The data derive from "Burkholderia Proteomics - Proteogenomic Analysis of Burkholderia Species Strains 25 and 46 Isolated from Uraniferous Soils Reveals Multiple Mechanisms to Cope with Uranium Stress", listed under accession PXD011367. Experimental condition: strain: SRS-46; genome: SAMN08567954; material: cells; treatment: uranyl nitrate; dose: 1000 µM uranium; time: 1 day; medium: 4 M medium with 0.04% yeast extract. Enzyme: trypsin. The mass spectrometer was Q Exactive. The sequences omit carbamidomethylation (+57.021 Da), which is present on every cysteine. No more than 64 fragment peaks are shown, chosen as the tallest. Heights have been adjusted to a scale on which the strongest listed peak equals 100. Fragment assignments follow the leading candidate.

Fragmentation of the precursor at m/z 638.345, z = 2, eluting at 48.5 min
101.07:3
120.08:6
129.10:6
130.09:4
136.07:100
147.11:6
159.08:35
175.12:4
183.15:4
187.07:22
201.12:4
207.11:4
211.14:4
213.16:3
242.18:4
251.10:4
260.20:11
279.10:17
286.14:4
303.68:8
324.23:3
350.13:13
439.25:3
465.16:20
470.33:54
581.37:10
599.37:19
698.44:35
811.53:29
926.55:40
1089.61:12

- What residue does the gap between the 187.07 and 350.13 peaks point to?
  Gap of 163.06 observed, consistent with residue mass 163.06 for tyrosine (Y).

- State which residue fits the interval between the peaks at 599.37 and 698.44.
  They sit 99.07 apart, and that matches valine (V) (residue mass 99.07).

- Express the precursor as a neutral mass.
  Evaluating 2 × (m/z − 1.00728) gives 1274.675 Da.

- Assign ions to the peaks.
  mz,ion
147.11,y1 +K
260.20,y2 +L
470.33,y4 +PI
599.37,y5 +E
698.44,y6 +V
811.53,y7 +L
926.55,y8 +D
1089.61,y9 +Y
187.07,b2 +DA
350.13,b3 +Y
465.16,b4 +D
129.10,y1-18
130.09,y1-17
242.18,y2-18
581.37,y5-18
159.08,a2
183.15,PI-28 internal
211.14,PI internal
213.16,LV internal
251.10,YD-28 internal
279.10,YD internal
324.23,PIL internal
439.25,LVEP internal
136.07,imm(Y)

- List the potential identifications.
  DAYDLVEPILK (prob. 99%)

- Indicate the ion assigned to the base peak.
  For m/z 136.07, the assignment is imm(Y): the immonium ion of tyrosine.